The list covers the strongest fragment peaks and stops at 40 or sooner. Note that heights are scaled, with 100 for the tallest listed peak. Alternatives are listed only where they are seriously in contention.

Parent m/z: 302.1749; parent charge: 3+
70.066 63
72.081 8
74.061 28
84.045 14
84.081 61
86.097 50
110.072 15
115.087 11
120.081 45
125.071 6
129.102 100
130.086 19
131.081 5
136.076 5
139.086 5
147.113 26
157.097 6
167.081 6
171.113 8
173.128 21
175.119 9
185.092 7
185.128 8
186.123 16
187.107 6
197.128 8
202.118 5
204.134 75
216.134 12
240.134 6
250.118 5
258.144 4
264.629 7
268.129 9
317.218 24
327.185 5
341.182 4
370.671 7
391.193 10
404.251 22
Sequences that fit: {"SKPSTSLGK": "very high"}
Modified residues: none
Elemental formula: C38H69N11O14
Theoretical neutral mass: 903.5025 Da
Error: +0.4 ppm
Cleavages seen: 6 of 8
Taxon: Mytilus edulis
Observed mass: 903.503 Da
Order not fixed by the main ion series: S1-K2, S4-T5
Peak annotations:
70.066 63 P immonium
72.081 8 n/a
74.061 28 y1^2
84.045 14 n/a
84.081 61 K-NH3 immonium
86.097 50 L/I immonium
110.072 15 n/a
115.087 11 n/a
120.081 45 n/a
125.071 6 n/a
129.102 100 y1-H2O
130.086 19 y1-NH3
131.081 5 n/a
136.076 5 n/a
139.086 5 n/a
147.113 26 y1
157.097 6 b3^2
167.081 6 internal PS-H2O
171.113 8 internal LG
173.128 21 n/a
175.119 9 n/a
185.092 7 internal PS
185.128 8 n/a
186.123 16 y2-H2O
187.107 6 y2-NH3
197.128 8 n/a
202.118 5 n/a
204.134 75 y2
216.134 12 b2
240.134 6 internal SLG-H2O
250.118 5 n/a
258.144 4 internal SLG
264.629 7 n/a
268.129 9 n/a
317.218 24 y3
327.185 5 n/a
341.182 4 n/a
370.671 7 n/a
391.193 10 n/a
404.251 22 y4

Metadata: The material is from Mytilus edulis. Conditions of this sample: material: digestive gland mitochondria; extract: phosphoprotein enrichment; treatment: hypoxia-reoxygenation (10 min anoxia, 15 min reoxygenation). Digestion was done with trypsin. Acquired on Q Exactive.